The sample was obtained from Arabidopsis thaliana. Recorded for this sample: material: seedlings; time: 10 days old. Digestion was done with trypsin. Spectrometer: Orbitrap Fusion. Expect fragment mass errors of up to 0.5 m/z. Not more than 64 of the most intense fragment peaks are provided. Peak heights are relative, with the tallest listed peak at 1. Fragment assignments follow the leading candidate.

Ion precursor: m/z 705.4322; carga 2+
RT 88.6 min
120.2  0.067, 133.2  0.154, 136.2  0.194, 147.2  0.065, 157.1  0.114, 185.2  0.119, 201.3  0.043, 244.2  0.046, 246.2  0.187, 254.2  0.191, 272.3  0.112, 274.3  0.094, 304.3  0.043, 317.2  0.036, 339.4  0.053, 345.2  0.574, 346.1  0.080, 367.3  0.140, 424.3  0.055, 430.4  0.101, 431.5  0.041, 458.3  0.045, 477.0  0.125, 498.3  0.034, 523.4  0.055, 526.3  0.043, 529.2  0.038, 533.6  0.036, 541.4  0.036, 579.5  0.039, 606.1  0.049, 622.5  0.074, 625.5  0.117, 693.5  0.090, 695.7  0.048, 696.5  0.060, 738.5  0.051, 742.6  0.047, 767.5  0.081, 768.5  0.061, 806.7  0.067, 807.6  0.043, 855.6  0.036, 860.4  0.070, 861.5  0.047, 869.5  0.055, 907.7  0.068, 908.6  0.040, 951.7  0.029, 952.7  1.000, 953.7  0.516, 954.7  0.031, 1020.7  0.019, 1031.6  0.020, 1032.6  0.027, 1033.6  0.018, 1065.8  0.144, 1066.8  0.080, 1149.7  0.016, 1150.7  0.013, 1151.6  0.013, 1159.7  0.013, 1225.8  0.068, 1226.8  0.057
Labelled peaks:
- y1 +K, 147.2
- y4 +VAI, 430.4
- y7 +NVV, 742.6
- y8 +L, 855.6
- y9 +P, 952.7
- y9^2, 477.0
- y10 +I, 1065.8
- y10^2, 533.6
- y11 +C(cam), 1225.8
- b2 +AL, 185.2
- b3 +C(cam), 345.2
- b4 +I, 458.3
- b11, 1150.7
- a2, 157.1
- a3, 317.2
- precursor-H2O^2, 696.5
- y4+i, 431.5
- y9+i, 953.7
- y10+i, 1066.8
- y11+i, 1226.8
Peptide candidates:
- ALC(cam)IPLNVVVAIK [0.99]
Modified residues: carbamidomethylation on C3 | Error: +1.6 ppm | Matched intensity: 53% | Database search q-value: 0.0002